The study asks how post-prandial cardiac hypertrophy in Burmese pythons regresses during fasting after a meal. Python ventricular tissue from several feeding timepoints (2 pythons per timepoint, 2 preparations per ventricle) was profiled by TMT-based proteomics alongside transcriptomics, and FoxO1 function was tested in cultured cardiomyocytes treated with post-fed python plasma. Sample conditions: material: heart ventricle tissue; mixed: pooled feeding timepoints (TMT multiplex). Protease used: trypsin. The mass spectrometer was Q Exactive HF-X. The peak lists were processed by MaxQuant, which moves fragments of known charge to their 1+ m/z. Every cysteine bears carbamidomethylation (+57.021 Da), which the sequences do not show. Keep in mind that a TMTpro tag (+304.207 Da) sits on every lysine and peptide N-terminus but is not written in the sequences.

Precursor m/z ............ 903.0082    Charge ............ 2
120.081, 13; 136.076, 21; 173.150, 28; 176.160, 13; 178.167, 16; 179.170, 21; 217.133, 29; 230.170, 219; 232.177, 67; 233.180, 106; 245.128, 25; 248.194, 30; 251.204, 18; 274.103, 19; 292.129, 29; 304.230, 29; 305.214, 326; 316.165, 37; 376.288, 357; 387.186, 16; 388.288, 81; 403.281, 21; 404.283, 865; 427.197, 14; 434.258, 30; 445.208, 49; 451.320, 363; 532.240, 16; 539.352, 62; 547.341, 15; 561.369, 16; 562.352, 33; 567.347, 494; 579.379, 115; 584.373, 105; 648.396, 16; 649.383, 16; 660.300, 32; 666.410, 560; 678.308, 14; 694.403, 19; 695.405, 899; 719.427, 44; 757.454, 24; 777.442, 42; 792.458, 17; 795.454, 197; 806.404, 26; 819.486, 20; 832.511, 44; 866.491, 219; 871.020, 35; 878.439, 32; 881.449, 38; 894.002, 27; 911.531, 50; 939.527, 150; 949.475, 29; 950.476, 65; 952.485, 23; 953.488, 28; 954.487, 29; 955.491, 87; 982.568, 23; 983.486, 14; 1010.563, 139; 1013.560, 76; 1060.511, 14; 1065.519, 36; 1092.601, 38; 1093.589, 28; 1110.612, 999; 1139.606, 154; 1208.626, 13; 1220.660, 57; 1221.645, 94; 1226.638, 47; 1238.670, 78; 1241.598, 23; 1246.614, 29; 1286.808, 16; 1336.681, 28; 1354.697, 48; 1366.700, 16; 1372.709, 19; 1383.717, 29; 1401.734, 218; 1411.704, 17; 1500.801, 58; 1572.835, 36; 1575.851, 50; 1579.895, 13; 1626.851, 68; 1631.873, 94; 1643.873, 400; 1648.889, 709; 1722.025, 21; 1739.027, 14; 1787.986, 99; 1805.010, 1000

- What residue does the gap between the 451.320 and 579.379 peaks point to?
  They sit 128.059 apart, and that matches glutamine (Q) (residue mass 128.059).

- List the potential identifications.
  VYQPFAESQK - high

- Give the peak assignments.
  y1 451.320
y2 579.379
y3 666.410
y4 795.454
y5 866.491
y6 1013.560
y7 1110.612
y8 1238.670
y9 1401.734
b1 404.283
b2 567.347
b3 695.405
b4 792.458
b5 939.527
b6 1010.563
b7 1139.606
b8 1226.638
b9 1354.697
y2-H2O 561.369
y2-NH3 562.352
y3-H2O 648.396
y3-NH3 649.383
y4-H2O 777.442
y7-H2O 1092.601
y7-NH3 1093.589
y8-H2O 1220.660
y8-NH3 1221.645
y9-H2O 1383.717
b8-H2O 1208.626
b9-H2O 1336.681
a1 376.288
a2 539.352
a5 911.531
a6 982.568
parent-H2O²⁺ 894.002
parent 1805.010
internal PF-CO 217.133
internal PF 245.128
internal YQ 292.129
internal PFA 316.165
internal PFAE 445.208
internal PFAES 532.240
internal PFAESQ 660.300
imm. F 120.081
imm. Y 136.076
cleaved tag 305.214

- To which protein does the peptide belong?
  Neutral cholesterol ester hydrolase 1 (NCEH1, A0A9F2WJI0), residues 94 to 103.

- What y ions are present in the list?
  y1, y2, y3, y4, y5, y6, y7, y8 and y9.

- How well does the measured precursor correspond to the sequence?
  theoretical_mz=903.0081; error=+0.1 ppm.

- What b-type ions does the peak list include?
  b1, b2, b3, b4, b5, b6, b7, b8 and b9.